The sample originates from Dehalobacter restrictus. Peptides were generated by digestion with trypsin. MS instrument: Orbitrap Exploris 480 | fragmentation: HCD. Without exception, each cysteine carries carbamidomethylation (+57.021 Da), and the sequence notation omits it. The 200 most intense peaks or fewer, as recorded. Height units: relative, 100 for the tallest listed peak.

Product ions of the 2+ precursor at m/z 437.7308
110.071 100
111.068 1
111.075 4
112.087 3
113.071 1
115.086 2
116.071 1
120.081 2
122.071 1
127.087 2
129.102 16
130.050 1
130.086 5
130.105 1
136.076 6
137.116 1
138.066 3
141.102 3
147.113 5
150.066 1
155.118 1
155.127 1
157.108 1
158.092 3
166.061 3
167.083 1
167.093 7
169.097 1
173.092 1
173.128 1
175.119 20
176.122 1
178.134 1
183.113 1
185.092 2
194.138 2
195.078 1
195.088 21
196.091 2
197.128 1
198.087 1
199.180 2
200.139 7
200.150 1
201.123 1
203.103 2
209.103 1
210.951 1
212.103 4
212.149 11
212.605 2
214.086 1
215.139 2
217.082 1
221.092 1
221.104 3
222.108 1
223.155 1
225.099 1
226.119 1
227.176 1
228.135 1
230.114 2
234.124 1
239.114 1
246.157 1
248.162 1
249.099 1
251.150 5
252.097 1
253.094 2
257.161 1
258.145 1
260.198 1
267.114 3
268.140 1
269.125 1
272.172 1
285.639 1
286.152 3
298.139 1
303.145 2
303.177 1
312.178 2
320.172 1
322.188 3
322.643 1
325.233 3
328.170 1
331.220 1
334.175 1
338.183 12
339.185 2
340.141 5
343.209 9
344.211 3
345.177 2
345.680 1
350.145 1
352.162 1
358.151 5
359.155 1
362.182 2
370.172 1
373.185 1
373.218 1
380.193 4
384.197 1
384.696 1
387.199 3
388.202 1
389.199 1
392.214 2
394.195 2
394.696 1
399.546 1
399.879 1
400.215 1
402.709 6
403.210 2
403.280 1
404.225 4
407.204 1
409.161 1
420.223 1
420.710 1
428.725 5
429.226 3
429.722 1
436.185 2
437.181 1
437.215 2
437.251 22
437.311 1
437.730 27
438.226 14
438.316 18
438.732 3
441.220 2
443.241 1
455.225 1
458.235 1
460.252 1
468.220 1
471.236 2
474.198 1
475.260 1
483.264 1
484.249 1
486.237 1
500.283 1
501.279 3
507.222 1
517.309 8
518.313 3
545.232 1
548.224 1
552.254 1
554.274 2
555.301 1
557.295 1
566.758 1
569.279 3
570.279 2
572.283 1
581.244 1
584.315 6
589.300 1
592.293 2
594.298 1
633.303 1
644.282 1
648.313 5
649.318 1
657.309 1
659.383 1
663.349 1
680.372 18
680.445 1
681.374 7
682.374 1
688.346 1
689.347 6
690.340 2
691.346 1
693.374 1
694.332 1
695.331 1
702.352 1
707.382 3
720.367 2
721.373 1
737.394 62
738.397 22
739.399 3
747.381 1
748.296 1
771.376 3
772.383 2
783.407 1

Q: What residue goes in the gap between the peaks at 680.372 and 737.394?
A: With a residue mass of 57.021, glycine (G) matches the gap of 57.022.

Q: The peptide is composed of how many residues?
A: Residue count: 7.

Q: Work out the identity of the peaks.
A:
mz,ion
175.119,y1 +R
303.177,y2 +Q
404.225,y3 +T
517.309,y4 +L
680.372,y5 +Y
737.394,y6 +G
195.088,b2 +HG
358.151,b3 +Y
471.236,b4 +L
572.283,b5 +T
157.108,y1-H2O
158.092,y1-NH3
286.152,y2-NH3
387.199,y3-NH3
500.283,y4-NH3
663.349,y5-NH3
720.367,y6-NH3
340.141,b3-H2O
554.274,b5-H2O
167.093,a2
443.241,a4
428.725,parent-H2O(2+)
437.730,parent(2+)
197.128,LT-H2O internal
212.103,TQ-H2O internal
215.139,LT internal
221.092,GY internal
230.114,TQ internal
334.175,GYL internal
110.071,Imm-H
112.087,Imm-R-NH3
136.076,Imm-Y
111.075,Imm-H isotope
176.122,y1 isotope
196.091,b2 isotope
359.155,b3 isotope
388.202,y3-NH3 isotope
429.226,parent-H2O(2+) isotope
518.313,y4 isotope
681.374,y5 isotope
682.374,y5 2nd isotope
721.373,y6-NH3 isotope
738.397,y6 isotope
739.399,y6 2nd isotope

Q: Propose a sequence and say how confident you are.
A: HGYLTQR (high, 99%)

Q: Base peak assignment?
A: m/z 110.071 represents Imm-H, namely the immonium ion of histidine.

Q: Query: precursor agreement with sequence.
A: The computed m/z is 437.7301; the error is therefore +1.5 ppm.